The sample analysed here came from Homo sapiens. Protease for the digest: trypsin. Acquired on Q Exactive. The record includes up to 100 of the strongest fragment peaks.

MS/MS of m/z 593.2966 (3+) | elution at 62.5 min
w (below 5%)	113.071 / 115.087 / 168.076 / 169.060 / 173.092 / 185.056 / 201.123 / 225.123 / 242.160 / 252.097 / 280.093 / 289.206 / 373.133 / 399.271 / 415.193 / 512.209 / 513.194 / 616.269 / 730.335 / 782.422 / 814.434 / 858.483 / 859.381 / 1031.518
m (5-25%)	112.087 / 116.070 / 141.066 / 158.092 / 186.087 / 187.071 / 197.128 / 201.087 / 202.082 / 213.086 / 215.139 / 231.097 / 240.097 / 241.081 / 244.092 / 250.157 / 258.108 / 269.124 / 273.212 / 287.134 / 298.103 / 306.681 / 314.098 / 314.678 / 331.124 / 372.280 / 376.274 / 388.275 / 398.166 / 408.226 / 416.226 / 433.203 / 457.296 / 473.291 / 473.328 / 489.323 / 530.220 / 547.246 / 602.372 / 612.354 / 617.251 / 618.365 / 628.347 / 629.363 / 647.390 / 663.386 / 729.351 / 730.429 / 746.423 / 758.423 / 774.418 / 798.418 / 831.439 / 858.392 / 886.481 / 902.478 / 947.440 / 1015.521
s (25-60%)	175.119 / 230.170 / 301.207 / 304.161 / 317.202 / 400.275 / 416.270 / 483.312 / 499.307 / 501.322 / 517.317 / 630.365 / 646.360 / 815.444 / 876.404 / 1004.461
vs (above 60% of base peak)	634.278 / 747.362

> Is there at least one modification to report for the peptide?
Yes. Modification(s): a TMT 6/10/11-plex tag on the N-terminus.

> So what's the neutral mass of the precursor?
1776.868 Da, from (m/z − 1.00728) × 3.

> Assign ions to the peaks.
634.278 [y5] | 747.362 [y6] | 175.119 [y1] | 876.404 [y7] | 304.161 [y2] | 646.360 [b4] | 416.270 [b2] | 517.317 [b3] | 499.307 [b3-H2O] | 1004.461 [y9] | 230.170 [tag ion] | 317.202 [b1] | 547.246 [y4] | 858.392 [y7-H2O] | 831.439 [b6] | 158.092 [y1-NH3] | 240.097 [internal EQ-H2O] | 618.365 [a4] | 947.440 [y8] | 388.275 [a2] | 202.082 [internal SN] | 774.418 [b5] | 530.220 [y4-NH3] | 258.108 [internal EQ] | 433.203 [y3] | 201.087 [internal AE] | 287.134 [y2-NH3] | 617.251 [y5-NH3] | 331.124 [internal SNE] | 186.087 [internal QG] | 244.092 [internal NE] | 628.347 [b4-H2O] | 489.323 [a3] | 902.478 [b7] | 213.086 [internal TE-H2O] | 112.087 [immonium R-NH3] | 231.097 [internal TE] | 729.351 [y6-H2O] | 746.423 [a5] | 289.206 [a1] | 730.335 [y6-NH3] | 1031.518 [b8] | 415.193 [y3-H2O] | 859.381 [y7-NH3] | 616.269 [y5-H2O] | 173.092 [internal AE-CO] | 373.133 [internal NEE] | 201.123 [internal VT]

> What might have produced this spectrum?
(tmt)-SVTEQGAELSNEER
How sure: very high

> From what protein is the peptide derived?
14-3-3 protein zeta/delta (YWHAZ, P63104), residues 28 to 41.

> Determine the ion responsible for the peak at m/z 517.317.
The m/z 517.317 peak is b3, meaning the first 3 residues (SVT), charge 1+.

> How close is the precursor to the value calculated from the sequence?
From the calculated m/z, 593.2970, an error of -0.7 ppm follows.